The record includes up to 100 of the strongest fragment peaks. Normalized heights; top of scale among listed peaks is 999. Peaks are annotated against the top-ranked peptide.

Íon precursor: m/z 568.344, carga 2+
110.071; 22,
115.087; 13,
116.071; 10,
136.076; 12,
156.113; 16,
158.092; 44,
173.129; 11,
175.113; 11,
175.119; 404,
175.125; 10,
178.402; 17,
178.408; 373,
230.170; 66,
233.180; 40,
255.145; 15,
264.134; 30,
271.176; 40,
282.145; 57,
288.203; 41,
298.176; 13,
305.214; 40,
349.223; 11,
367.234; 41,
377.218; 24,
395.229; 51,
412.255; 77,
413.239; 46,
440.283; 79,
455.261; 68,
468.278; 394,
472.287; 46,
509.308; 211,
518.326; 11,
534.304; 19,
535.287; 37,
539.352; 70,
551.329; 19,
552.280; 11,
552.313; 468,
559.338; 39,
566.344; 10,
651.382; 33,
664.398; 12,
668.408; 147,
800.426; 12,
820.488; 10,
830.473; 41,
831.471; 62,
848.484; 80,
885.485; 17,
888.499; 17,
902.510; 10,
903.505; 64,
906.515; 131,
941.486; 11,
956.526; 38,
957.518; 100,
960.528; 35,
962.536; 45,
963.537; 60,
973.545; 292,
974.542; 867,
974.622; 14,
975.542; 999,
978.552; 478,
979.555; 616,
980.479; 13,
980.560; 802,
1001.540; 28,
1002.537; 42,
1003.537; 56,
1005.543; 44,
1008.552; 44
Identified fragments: 175.119 is y1, 288.203 is y2, 472.287 is y4, 668.408 is y6, 468.278 is b1, 664.398 is b3, 848.484 is b5, 158.092 is y1-NH3, 271.176 is y2-NH3, 455.261 is y4-NH3, 551.329 is y5-H2O, 552.313 is y5-NH3, 651.382 is y6-NH3, 830.473 is b5-H2O, 440.283 is a1, 539.352 is a2, 820.488 is a5, 559.338 is precursor-H2O++, 264.134 is internal PPS-H2O, 282.145 is internal PPS, 298.176 is internal PSL, 395.229 is internal PPSL, 136.076 is immonium Y, 305.214 is tag ion
Interpretation: (tmtpro)-YVPPSLR
Conf.: good
Lower-ranked matches: (tmtpro)-YVPPSIR (speculative)
Cleavages seen: 4 of 6
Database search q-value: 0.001
Stretches of unproven order: V2-P3, P4-S5

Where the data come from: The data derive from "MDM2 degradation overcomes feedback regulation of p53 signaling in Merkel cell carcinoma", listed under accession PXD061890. The sample is from Homo sapiens. Protein digestion was performed with trypsin. Spectra from Orbitrap Fusion Lumos, fragmentation method HCD.